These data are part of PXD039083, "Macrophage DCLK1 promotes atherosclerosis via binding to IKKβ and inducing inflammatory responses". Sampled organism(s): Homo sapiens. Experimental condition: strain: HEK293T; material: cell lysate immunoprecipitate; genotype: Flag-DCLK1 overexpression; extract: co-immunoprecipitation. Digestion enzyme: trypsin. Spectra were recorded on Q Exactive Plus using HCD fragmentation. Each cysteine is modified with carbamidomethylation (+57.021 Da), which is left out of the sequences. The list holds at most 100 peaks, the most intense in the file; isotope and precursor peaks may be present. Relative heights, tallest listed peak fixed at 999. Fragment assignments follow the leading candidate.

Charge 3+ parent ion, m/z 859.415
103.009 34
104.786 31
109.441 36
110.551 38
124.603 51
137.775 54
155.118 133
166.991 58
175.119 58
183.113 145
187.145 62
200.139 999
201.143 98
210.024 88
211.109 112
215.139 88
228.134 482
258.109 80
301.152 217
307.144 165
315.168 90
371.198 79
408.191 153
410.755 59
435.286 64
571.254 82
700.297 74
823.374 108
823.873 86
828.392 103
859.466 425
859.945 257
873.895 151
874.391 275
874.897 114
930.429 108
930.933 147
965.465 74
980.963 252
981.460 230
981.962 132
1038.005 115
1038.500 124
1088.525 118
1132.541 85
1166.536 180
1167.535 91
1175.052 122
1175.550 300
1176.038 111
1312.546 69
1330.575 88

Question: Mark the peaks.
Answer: [(307.144, "y2+"), (408.191, "y3+"), (571.254, "y4+"), (700.297, "y5+"), (828.392, "y6+"), (965.465, "y7+"), (1166.536, "y9+"), (823.374, "y13++"), (873.895, "y14++"), (930.429, "y15++"), (980.963, "y16++"), (1175.052, "y20++"), (228.134, "b2+"), (315.168, "b3+"), (1312.546, "y10-NH3+"), (211.109, "b2-NH3+"), (200.139, "a2+"), (187.145, "int(TL-CO)"), (215.139, "int(TL)"), (201.143, "a2+ 13C"), (823.873, "y13++ 13C"), (874.391, "y14++ 13C"), (874.897, "y14++ 13C2"), (930.933, "y15++ 13C"), (981.460, "y16++ 13C"), (981.962, "y16++ 13C2"), (1167.535, "y9+ 13C"), (1175.550, "y20++ 13C")]

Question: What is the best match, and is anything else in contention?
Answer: NLSSTLTLTSTQYNSHKEYTCK
Assignment confidence: confident

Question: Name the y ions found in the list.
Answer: y2, y3, y4, y5, y6, y7, y9, y13, y14, y15, y16 and y20.

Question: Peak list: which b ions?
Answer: b2 and b3.